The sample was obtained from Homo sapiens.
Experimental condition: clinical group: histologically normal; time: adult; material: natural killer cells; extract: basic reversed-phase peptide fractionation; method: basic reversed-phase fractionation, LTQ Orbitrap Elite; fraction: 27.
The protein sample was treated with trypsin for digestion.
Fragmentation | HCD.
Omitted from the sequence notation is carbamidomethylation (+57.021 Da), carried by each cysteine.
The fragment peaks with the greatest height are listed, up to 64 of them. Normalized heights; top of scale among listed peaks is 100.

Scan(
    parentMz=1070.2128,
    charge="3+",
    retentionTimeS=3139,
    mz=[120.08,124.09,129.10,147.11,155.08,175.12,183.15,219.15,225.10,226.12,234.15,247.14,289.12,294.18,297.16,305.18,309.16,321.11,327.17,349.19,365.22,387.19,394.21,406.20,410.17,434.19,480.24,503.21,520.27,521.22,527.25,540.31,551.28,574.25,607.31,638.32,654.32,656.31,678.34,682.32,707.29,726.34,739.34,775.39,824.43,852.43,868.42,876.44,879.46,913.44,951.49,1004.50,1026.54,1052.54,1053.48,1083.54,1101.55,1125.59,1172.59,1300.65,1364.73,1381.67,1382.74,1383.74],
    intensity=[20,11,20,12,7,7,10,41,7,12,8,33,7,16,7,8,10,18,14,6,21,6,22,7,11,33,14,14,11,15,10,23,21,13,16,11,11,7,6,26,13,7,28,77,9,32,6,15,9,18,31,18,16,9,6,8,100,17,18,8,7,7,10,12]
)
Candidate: FVFFDKELVKEPLSNDGAAPGATPASGSAASK
ID confidence: 0.99
Other contenders: none
Mods: none | Chemical formula: C144H222N36O47 | Theoretical neutral mass: 3207.6088 Da | Intensity explained: 58% | Species: Homo sapiens
Identified fragments: {"y(13)": 1101.55, "y(9)": 775.39, "a(2)": 219.15, "b(2)": 247.14, "b(3)": 394.21, "y(13)²⁺": 551.28, "y(1)-H2O": 129.10, "imm. F": 120.08, "y(14)": 1172.59, "b(7)": 913.44, "y(12)": 1004.50, "b(9)": 1125.59, "y(7)": 607.31, "b(8)": 1026.54, "y(10)": 876.44, "internal PGAT": 327.17, "internal APG": 226.12, "y(1)": 147.11, "b(11) 13C": 1383.74, "y(6)": 520.27, "internal FFD": 410.17, "internal PLSND": 527.25, "b(11)": 1382.74, "y(16)": 1300.65, "y(3)": 305.18, "y(2)": 234.15, "y(13)-H2O": 1083.54, "b(11)-H2O": 1364.73, "internal PG": 155.08, "b(5)": 656.31, "internal GAAP": 297.16, "y(8)": 678.34}